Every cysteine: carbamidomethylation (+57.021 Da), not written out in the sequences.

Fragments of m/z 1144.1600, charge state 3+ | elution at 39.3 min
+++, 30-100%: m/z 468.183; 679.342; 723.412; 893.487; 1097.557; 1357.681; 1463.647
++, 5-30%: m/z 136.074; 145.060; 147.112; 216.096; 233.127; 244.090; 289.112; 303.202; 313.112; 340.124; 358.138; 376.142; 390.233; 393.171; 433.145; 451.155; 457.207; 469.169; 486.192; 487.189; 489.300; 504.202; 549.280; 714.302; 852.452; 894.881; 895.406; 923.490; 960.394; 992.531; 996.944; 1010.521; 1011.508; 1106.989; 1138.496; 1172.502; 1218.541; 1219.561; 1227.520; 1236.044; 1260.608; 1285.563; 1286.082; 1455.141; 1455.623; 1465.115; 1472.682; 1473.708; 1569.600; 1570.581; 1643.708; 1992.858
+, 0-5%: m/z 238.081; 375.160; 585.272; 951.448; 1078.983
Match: GSGSSQPMEVQEGYGFGSGDDPYSSAEPHVSGVK picked at isotope +1
Probability correct: 0.60
Lower-ranked matches: GSGSSQPMEVQ(deam)EGYGFGSGDDPYSSAEPHVSGVK, probability 0.30
The 1 Da shift has two readings: isotope or deamidation.
Protein match: Transcription intermediary factor 1-beta (TRIM28, Q13263) | Species: Homo sapiens | Measured neutral mass: 3429.458 Da (M+1 peak)
Matched peaks, taking the likeliest candidate: 136.074 (Imm-Y) | 145.060 (b_2) | 147.112 (y_1) | 216.096 (SQ internal) | 289.112 (b_4) | 303.202 (y_3) | 358.138 (b_5-H2O) | 376.142 (b_5) | 390.233 (y_4) | 457.207 (PMEV internal) | 486.192 (b_6-H2O) | 489.300 (y_5) | 504.202 (b_6) | 549.280 (y_11++) | 679.342 (y_13++) | 723.412 (y_7) | 852.452 (y_8) | 923.490 (y_9) | 996.944 (y_20++) | 1010.521 (y_10) | 1097.557 (y_11) | 1106.989 (y_22++) | 1260.608 (y_12) | 1463.647 (y_28++) | 1472.682 (y_14)

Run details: This one is from Homo sapiens. Fragment ions were generated by HCD.